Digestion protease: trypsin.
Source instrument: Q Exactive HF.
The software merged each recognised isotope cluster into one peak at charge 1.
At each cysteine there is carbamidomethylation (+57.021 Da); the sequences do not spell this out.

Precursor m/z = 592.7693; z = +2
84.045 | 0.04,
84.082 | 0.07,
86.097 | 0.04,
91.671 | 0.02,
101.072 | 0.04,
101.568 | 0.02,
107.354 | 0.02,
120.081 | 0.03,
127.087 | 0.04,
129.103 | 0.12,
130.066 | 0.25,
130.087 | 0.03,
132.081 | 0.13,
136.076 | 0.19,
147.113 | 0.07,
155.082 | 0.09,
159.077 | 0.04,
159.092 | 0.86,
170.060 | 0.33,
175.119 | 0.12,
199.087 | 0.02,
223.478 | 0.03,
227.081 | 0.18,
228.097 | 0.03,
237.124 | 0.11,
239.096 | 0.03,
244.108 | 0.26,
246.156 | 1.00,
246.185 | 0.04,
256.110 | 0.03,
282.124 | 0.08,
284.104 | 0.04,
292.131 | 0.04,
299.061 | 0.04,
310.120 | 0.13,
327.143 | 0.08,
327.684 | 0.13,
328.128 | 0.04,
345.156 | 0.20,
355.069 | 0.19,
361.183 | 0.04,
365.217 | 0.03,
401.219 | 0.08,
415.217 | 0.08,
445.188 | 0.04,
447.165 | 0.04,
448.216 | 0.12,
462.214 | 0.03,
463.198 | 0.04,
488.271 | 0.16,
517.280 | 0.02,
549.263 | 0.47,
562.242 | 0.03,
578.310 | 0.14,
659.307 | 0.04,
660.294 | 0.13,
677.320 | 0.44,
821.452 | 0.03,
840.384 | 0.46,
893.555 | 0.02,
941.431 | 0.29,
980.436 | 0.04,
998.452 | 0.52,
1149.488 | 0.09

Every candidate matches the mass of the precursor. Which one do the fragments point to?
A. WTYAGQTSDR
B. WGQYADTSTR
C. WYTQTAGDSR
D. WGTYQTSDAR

Select D (WGTYQTSDAR).

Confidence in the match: very strong
Assignments: 84.045 = Q-NH3 immonium, 101.072 = Q immonium, 136.076 = Y immonium, 159.077 = internal GT, 159.092 = W immonium, 175.119 = y1, 244.108 = b2, 246.156 = y2, 292.131 = internal YQ, 327.143 = b3-H2O, 345.156 = b3, 361.183 = y3, 448.216 = y4, 462.214 = y8-H2O++, 549.263 = y5, 659.307 = y6-H2O, 660.294 = y6-NH3, 677.320 = y6, 840.384 = y7, 941.431 = y8, 980.436 = y9-H2O, 998.452 = y9